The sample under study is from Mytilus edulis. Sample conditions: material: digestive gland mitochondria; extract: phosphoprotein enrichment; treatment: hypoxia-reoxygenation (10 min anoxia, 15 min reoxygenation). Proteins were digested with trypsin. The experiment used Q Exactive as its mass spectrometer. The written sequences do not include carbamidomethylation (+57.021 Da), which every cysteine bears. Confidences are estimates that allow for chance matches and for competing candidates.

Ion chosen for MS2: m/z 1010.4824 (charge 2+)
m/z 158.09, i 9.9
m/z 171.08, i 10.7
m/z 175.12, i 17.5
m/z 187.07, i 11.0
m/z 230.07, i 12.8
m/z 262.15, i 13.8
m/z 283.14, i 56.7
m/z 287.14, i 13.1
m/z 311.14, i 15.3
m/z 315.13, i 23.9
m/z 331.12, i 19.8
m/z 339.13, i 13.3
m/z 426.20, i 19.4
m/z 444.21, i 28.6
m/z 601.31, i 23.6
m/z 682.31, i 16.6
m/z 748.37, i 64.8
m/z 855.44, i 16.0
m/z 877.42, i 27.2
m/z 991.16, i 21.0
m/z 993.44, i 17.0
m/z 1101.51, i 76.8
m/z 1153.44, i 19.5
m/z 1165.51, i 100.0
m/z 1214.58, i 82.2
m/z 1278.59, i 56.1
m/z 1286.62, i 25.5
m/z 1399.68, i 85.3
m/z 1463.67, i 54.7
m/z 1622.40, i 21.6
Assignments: 175.12 = y1 | 748.37 = y7 | 877.42 = y8 | 1165.51 = y10 | 1278.59 = y11 | 1463.67 = y13 | 444.21 = b5 | 855.44 = b9 | 158.09 = y1-NH3 | 1101.51 = y10-CH4SO | 1214.58 = y11-CH4SO | 1399.68 = y13-CH4SO | 426.20 = b5-H2O | 187.07 = int AD | 331.12 = int SGAD
Candidates:
1. ISGADINAICQEAGM[Oxidation]QAVR: 0.90
Modifications: oxidation on M15
Calculated monoisotopic mass: 2018.9514 Da
Precursor mass error: -0.6 ppm
Explained intensity: 69%
Backbone bonds with an ion: 7 of 18
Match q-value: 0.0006
Organism: Mytilus edulis